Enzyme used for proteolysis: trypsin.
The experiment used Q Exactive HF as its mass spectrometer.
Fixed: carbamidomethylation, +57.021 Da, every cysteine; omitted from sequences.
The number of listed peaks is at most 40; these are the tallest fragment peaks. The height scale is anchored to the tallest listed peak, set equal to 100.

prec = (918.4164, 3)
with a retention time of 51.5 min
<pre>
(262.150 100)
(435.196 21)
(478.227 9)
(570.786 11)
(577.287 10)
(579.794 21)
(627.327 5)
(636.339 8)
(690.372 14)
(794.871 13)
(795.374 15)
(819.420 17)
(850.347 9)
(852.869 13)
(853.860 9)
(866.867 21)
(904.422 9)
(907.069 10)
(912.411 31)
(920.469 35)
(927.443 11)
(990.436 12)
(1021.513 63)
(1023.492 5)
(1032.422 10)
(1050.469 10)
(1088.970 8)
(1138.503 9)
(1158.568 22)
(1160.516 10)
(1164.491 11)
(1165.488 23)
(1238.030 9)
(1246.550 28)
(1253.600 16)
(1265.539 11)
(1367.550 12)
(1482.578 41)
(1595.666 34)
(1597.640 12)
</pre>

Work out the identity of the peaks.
[(262.150, "y2"), (478.227, "y4"), (577.287, "y5"), (690.372, "y6"), (819.420, "y7"), (920.469, "y8"), (1021.513, "y9"), (1158.568, "y10"), (579.794, "y10^2"), (636.339, "y11^2"), (794.871, "y14^2"), (435.196, "b3"), (850.347, "b7"), (1050.469, "b9"), (1165.488, "b10"), (1367.550, "b12"), (1482.578, "b13"), (1595.666, "b14"), (866.867, "b15^2"), (1032.422, "b18^2"), (1088.970, "b19^2"), (1138.503, "b20^2"), (1246.550, "b22^2"), (570.786, "y10-H2O^2"), (627.327, "y11-H2O^2"), (1238.030, "b22-NH3^2"), (912.411, "precursor-H2O^3"), (795.374, "y14^2 iso1")]

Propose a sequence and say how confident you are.
1) YRDPCSASLDSDDLHTTELVTDSR: very high

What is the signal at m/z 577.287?
The peak at m/z 577.287 is the ion y5, which here means the last 5 residues (VTDSR), charge 1+.

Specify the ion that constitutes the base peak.
The peak at m/z 262.150 comes from y2, that is, the last 2 residues (SR), charge 1+.

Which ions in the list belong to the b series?
b3, b7, b9, b10, b12, b13, b14, b15, b18, b19, b20 and b22.